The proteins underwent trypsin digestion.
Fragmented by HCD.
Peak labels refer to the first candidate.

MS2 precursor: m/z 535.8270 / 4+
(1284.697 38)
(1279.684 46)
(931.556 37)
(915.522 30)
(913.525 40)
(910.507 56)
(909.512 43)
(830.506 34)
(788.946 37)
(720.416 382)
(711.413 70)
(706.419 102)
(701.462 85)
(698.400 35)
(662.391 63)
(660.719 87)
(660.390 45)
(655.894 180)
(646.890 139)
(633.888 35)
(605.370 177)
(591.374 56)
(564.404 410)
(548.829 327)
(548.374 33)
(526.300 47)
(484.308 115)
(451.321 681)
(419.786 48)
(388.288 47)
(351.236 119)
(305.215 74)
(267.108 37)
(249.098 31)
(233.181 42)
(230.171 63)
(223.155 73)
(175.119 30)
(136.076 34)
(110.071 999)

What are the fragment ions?
451.321 [y(1)+ +K[+304.2071]] | 564.404 [y(2)+ +I] | 701.462 [y(3)+ +H] | 351.236 [y(3)++] | 830.506 [y(4)+ +E] | 931.556 [y(5)+ +T] | 419.786 [b(2)++ +[+304.2071]-TK[+304.2071]] | 484.308 [b(3)++ +E] | 548.829 [b(4)++ +E] | 605.370 [b(5)++ +L] | 655.894 [b(6)++ +T] | 720.416 [b(7)++ +E] | 788.946 [b(8)++ +H] | 526.300 [b(8)+++] | 646.890 [b(6)-H2O++] | 711.413 [b(7)-H2O++] | 249.098 [int EH-H2O] | 267.108 [int EH] | 110.071 [imm. H] | 305.215 [whole tag]

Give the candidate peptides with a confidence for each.
* [+304.2071]-TK[+304.2071]EELTEHIK[+304.2071], probability 99%

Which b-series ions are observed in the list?
b2, b3, b4, b5, b6, b7 and b8.

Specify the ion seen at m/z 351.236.
m/z: 351.236 | Ion: y(3)++ | Description: the last 3 residues (HIK), charge 2+